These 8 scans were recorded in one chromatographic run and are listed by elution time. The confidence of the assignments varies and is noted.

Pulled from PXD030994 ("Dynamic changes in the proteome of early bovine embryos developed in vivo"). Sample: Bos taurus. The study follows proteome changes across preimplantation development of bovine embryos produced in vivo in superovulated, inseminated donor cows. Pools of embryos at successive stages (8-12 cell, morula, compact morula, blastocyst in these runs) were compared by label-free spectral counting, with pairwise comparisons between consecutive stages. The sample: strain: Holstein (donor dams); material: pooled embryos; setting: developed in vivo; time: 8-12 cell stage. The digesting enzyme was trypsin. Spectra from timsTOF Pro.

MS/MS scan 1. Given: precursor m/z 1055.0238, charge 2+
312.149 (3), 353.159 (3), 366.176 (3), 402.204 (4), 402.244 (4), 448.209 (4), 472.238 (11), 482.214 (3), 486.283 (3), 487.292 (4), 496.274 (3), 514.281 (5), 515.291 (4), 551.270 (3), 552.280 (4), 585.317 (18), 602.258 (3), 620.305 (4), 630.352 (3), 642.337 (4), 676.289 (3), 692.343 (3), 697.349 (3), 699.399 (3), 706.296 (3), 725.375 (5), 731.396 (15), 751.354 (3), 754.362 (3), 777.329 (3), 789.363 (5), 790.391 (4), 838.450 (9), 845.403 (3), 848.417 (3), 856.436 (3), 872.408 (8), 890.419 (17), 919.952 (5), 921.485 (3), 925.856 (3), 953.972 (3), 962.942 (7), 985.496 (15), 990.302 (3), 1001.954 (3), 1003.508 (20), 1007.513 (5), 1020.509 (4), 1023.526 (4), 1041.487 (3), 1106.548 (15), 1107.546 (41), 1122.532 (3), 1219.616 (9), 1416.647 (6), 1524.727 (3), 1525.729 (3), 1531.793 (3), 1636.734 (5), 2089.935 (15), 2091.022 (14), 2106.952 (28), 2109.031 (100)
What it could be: {"ALSEIAGM[Oxidation]TLPYDTLDQVR": 0.90}
Precursor neutral mass: 2108.033 Da
Peak identities:
312.149 3 ?
353.159 3 ?
366.176 3 ?
402.204 4 ?
402.244 4 y3
448.209 4 ?
472.238 11 ?
482.214 3 ?
486.283 3 ?
487.292 4 ?
496.274 3 b5-H2O
514.281 5 b5
515.291 4 ?
551.270 3 ?
552.280 4 ?
585.317 18 b6
602.258 3 ?
620.305 4 ?
630.352 3 y5
642.337 4 b7
676.289 3 ?
692.343 3 ?
697.349 3 ?
699.399 3 ?
706.296 3 ?
725.375 5 b8-CH4SO
731.396 15 y6
751.354 3 ?
754.362 3 y13-NH3^2
777.329 3 ?
789.363 5 b8
790.391 4 ?
838.450 9 ?
845.403 3 ?
848.417 3 ?
856.436 3 ?
872.408 8 b9-H2O
890.419 17 b9
919.952 5 ?
921.485 3 ?
925.856 3 ?
953.972 3 ?
962.942 7 ?
985.496 15 b10-H2O
990.302 3 ?
1001.954 3 ?
1003.508 20 b10
1007.513 5 ?
1020.509 4 ?
1023.526 4 ?
1041.487 3 ?
1106.548 15 y9
1107.546 41 ?
1122.532 3 ?
1219.616 9 y10
1416.647 6 ?
1524.727 3 y13
1525.729 3 y13+i
1531.793 3 ?
1636.734 5 ?
2089.935 15 ?
2091.022 14 ?
2106.952 28 ?
2109.031 100 parent

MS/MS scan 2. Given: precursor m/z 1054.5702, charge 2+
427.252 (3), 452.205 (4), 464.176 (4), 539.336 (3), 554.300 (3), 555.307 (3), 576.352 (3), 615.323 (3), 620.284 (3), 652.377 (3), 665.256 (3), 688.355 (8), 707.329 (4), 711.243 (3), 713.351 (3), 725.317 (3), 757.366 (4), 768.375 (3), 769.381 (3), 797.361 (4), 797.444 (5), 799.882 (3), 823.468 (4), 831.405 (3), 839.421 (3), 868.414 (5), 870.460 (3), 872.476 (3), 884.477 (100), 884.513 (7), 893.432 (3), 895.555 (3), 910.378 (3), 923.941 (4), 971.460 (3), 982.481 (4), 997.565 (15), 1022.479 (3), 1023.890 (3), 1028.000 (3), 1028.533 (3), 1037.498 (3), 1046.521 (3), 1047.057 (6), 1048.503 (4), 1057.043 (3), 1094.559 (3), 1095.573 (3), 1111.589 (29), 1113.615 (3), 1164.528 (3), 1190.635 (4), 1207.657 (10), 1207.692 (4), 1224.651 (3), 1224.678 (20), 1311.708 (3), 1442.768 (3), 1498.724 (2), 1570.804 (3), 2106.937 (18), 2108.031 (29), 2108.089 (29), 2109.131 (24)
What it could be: {"AILLQEESNLIPVDQLGQK": 0.90}
Precursor neutral mass: 2107.126 Da
Peak identities:
427.252 3 ?
452.205 4 ?
464.176 4 ?
539.336 3 ?
554.300 3 ?
555.307 3 ?
576.352 3 ?
615.323 3 ?
620.284 3 ?
652.377 3 ?
665.256 3 ?
688.355 8 y6
707.329 4 ?
711.243 3 ?
713.351 3 ?
725.317 3 ?
757.366 4 ?
768.375 3 ?
769.381 3 ?
797.361 4 ?
797.444 5 b7
799.882 3 ?
823.468 4 ?
831.405 3 ?
839.421 3 ?
868.414 5 ?
870.460 3 ?
872.476 3 ?
884.477 100 b8
884.513 7 ?
893.432 3 ?
895.555 3 ?
910.378 3 ?
923.941 4 ?
971.460 3 ?
982.481 4 ?
997.565 15 y9
1022.479 3 ?
1023.890 3 ?
1028.000 3 ?
1028.533 3 ?
1037.498 3 ?
1046.521 3 ?
1047.057 6 ?
1048.503 4 ?
1057.043 3 ?
1094.559 3 b10-NH3
1095.573 3 ?
1111.589 29 b10
1113.615 3 ?
1164.528 3 ?
1190.635 4 ?
1207.657 10 b11-NH3
1207.692 4 ?
1224.651 3 ?
1224.678 20 b11
1311.708 3 y12
1442.768 3 ?
1498.724 2 ?
1570.804 3 ?
2106.937 18 ?
2108.031 29 ?
2108.089 29 ?
2109.131 24 ?

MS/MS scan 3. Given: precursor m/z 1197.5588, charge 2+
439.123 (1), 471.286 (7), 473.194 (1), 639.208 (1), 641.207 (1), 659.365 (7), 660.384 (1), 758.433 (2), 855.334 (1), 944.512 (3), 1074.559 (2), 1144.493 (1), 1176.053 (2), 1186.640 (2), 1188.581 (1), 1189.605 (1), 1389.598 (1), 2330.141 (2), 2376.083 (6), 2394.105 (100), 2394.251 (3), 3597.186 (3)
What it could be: {"AGM[Oxidation]SM[Oxidation]EQAQELLEWVSTPQVK": 0.90}
Precursor neutral mass: 2393.103 Da
Peak identities:
439.123 1 ?
471.286 7 y4
473.194 1 ?
639.208 1 b6
641.207 1 ?
659.365 7 y6
660.384 1 ?
758.433 2 y7
855.334 1 ?
944.512 3 y8
1074.559 2 ?
1144.493 1 ?
1176.053 2 ?
1186.640 2 y10
1188.581 1 ?
1189.605 1 ?
1389.598 1 ?
2330.141 2 ?
2376.083 6 ?
2394.105 100 parent
2394.251 3 ?
3597.186 3 ?

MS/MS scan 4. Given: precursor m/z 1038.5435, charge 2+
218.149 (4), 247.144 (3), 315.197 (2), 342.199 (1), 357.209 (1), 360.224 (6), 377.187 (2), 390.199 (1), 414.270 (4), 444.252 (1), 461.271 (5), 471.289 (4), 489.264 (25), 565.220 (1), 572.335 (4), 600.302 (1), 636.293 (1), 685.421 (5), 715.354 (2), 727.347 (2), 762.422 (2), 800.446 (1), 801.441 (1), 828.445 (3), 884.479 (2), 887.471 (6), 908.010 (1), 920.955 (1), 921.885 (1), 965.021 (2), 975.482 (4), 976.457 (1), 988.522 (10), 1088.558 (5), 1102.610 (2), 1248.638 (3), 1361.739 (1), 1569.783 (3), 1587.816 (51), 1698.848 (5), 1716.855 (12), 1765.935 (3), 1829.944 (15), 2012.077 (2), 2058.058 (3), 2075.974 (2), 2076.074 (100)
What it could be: {"FVLEPELM[Oxidation]LTSDITGPVAK": 0.99}
Precursor neutral mass: 2075.072 Da
Peak identities:
218.149 4 y2
247.144 3 b2
315.197 2 ?
342.199 1 int. VLE
357.209 1 ?
360.224 6 b3
377.187 2 ?
390.199 1 ?
414.270 4 y4
444.252 1 y9^2
461.271 5 a4
471.289 4 y5
489.264 25 b4
565.220 1 ?
572.335 4 y6
600.302 1 int. PELM[Oxidation]L
636.293 1 ?
685.421 5 y7
715.354 2 b6
727.347 2 ?
762.422 2 ?
800.446 1 y8
801.441 1 ?
828.445 3 b7
884.479 2 ?
887.471 6 y9
908.010 1 ?
920.955 1 ?
921.885 1 ?
965.021 2 y18^2
975.482 4 b8
976.457 1 ?
988.522 10 y10
1088.558 5 b9
1102.610 2 ?
1248.638 3 y12
1361.739 1 y13
1569.783 3 y15-H2O
1587.816 51 y15
1698.848 5 y16-H2O
1716.855 12 y16
1765.935 3 y17-CH4SO
1829.944 15 y17
2012.077 2 ?
2058.058 3 ?
2075.974 2 ?
2076.074 100 parent

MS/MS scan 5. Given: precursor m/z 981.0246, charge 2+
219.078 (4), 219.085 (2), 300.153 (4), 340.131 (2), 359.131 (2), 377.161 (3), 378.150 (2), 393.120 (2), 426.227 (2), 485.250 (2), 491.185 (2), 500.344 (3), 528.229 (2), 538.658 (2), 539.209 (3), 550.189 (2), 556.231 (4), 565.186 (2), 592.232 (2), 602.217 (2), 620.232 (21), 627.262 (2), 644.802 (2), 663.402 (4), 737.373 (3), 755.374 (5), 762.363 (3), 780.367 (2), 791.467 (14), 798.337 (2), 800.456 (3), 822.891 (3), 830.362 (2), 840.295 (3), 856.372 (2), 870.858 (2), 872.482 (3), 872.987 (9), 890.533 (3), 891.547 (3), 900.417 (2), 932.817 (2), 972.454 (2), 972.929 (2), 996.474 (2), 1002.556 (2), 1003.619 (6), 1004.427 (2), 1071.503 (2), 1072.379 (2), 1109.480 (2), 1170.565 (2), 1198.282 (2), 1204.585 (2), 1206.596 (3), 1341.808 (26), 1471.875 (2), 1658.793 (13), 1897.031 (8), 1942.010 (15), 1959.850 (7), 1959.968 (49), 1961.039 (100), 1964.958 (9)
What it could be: {"M[Oxidation]AASGGEPQILVQYLVLR": 0.90}
Precursor neutral mass: 1960.035 Da
Peak identities:
219.078 4 b2
219.085 2 ?
300.153 4 ?
340.131 2 ?
359.131 2 b4-H2O
377.161 3 ?
378.150 2 ?
393.120 2 ?
426.227 2 ?
485.250 2 ?
491.185 2 b6
500.344 3 y4
528.229 2 ?
538.658 2 ?
539.209 3 ?
550.189 2 ?
556.231 4 b7-CH4SO
565.186 2 ?
592.232 2 a7
602.217 2 b7-H2O
620.232 21 b7
627.262 2 ?
644.802 2 ?
663.402 4 y5
737.373 3 ?
755.374 5 ?
762.363 3 ?
780.367 2 ?
791.467 14 y6
798.337 2 ?
800.456 3 ?
822.891 3 ?
830.362 2 ?
840.295 3 ?
856.372 2 ?
870.858 2 ?
872.482 3 ?
872.987 9 ?
890.533 3 y7
891.547 3 ?
900.417 2 ?
932.817 2 ?
972.454 2 ?
972.929 2 ?
996.474 2 ?
1002.556 2 ?
1003.619 6 y8
1004.427 2 ?
1071.503 2 b11
1072.379 2 ?
1109.480 2 ?
1170.565 2 b12
1198.282 2 ?
1204.585 2 ?
1206.596 3 ?
1341.808 26 y11
1471.875 2 ?
1658.793 13 ?
1897.031 8 ?
1942.010 15 ?
1959.850 7 ?
1959.968 49 ?
1961.039 100 parent
1964.958 9 ?

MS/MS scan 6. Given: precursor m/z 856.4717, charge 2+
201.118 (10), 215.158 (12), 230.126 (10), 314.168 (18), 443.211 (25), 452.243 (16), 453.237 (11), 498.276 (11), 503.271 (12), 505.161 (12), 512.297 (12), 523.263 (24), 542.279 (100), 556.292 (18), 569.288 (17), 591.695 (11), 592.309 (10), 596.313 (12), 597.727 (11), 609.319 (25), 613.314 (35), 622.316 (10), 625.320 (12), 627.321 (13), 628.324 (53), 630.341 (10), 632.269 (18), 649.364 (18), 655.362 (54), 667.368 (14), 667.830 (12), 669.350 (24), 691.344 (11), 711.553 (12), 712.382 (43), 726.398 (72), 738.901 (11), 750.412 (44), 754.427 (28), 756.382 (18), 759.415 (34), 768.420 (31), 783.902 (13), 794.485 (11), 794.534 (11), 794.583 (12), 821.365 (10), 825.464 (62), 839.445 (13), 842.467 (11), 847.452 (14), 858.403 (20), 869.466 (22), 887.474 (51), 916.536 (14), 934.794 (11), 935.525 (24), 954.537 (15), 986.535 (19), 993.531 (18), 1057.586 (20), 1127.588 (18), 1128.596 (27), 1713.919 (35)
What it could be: {"VEIEAIAVQGPLTTASL": 0.90}
Precursor neutral mass: 1710.929 Da
Peak identities:
201.118 10 a2
215.158 12 ?
230.126 10 ?
314.168 18 int. IEA
443.211 25 int. EIEA
452.243 16 ?
453.237 11 b4-H2O
498.276 11 ?
503.271 12 ?
505.161 12 ?
512.297 12 ?
523.263 24 ?
542.279 100 b5
556.292 18 ?
569.288 17 ?
591.695 11 ?
592.309 10 ?
596.313 12 ?
597.727 11 ?
609.319 25 ?
613.314 35 ?
622.316 10 ?
625.320 12 ?
627.321 13 ?
628.324 53 ?
630.341 10 ?
632.269 18 ?
649.364 18 ?
655.362 54 b6
667.368 14 ?
667.830 12 ?
669.350 24 ?
691.344 11 ?
711.553 12 ?
712.382 43 ?
726.398 72 b7
738.901 11 ?
750.412 44 ?
754.427 28 ?
756.382 18 ?
759.415 34 y8
768.420 31 ?
783.902 13 ?
794.485 11 ?
794.534 11 ?
794.583 12 ?
821.365 10 ?
825.464 62 b8
839.445 13 ?
842.467 11 ?
847.452 14 parent-H2O^2
858.403 20 ?
869.466 22 y9-H2O
887.474 51 y9
916.536 14 ?
934.794 11 ?
935.525 24 b9-H2O
954.537 15 ?
986.535 19 y10
993.531 18 b10-NH3
1057.586 20 y11
1127.588 18 ?
1128.596 27 ?
1713.919 35 ?

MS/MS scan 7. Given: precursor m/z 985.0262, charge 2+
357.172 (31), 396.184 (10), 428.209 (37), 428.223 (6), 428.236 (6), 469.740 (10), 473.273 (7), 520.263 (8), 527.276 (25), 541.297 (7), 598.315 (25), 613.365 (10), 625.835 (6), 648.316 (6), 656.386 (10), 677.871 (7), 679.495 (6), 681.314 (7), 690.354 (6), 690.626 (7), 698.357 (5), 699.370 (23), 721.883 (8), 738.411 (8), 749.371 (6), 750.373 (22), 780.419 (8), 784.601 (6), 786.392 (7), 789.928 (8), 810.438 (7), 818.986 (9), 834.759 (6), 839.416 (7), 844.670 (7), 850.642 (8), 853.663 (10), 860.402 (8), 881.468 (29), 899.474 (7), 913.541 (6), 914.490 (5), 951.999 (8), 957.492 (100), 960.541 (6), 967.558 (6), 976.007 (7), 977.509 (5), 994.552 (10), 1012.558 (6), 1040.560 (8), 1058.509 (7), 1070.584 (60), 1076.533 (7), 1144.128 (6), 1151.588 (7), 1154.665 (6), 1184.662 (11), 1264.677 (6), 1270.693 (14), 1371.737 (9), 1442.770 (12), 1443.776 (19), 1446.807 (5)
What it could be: {"DIQAVATSLLPLTEDNLR": 0.90}
Precursor neutral mass: 1968.038 Da
Peak identities:
357.172 31 b3
396.184 10 ?
428.209 37 b4
428.223 6 ?
428.236 6 ?
469.740 10 ?
473.273 7 ?
520.263 8 ?
527.276 25 b5
541.297 7 ?
598.315 25 b6
613.365 10 ?
625.835 6 ?
648.316 6 ?
656.386 10 ?
677.871 7 ?
679.495 6 ?
681.314 7 ?
690.354 6 ?
690.626 7 ?
698.357 5 ?
699.370 23 ?
721.883 8 y13^2
738.411 8 ?
749.371 6 ?
750.373 22 ?
780.419 8 ?
784.601 6 ?
786.392 7 b8
789.928 8 ?
810.438 7 ?
818.986 9 ?
834.759 6 ?
839.416 7 ?
844.670 7 ?
850.642 8 ?
853.663 10 ?
860.402 8 ?
881.468 29 b9-H2O
899.474 7 b9
913.541 6 ?
914.490 5 ?
951.999 8 ?
957.492 100 y8
960.541 6 ?
967.558 6 ?
976.007 7 ?
977.509 5 ?
994.552 10 b10-H2O
1012.558 6 b10
1040.560 8 ?
1058.509 7 ?
1070.584 60 y9
1076.533 7 ?
1144.128 6 ?
1151.588 7 ?
1154.665 6 ?
1184.662 11 ?
1264.677 6 ?
1270.693 14 y11
1371.737 9 y12
1442.770 12 y13
1443.776 19 y13+i
1446.807 5 ?

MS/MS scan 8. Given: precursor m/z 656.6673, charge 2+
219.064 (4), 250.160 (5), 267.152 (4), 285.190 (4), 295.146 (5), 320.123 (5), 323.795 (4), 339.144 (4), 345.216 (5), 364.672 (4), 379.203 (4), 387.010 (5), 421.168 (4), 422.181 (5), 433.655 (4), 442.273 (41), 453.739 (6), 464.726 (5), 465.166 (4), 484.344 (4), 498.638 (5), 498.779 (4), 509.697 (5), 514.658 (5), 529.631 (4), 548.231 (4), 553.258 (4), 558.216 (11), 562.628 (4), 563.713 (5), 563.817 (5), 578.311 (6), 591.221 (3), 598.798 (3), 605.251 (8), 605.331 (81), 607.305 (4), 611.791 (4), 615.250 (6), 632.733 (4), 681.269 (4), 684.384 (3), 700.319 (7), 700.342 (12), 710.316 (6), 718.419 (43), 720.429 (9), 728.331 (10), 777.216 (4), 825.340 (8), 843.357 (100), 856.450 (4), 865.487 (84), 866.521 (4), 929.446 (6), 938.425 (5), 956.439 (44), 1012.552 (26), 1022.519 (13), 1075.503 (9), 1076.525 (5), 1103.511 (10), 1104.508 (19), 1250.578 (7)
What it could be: not identified
Precursor neutral mass: 1311.320 Da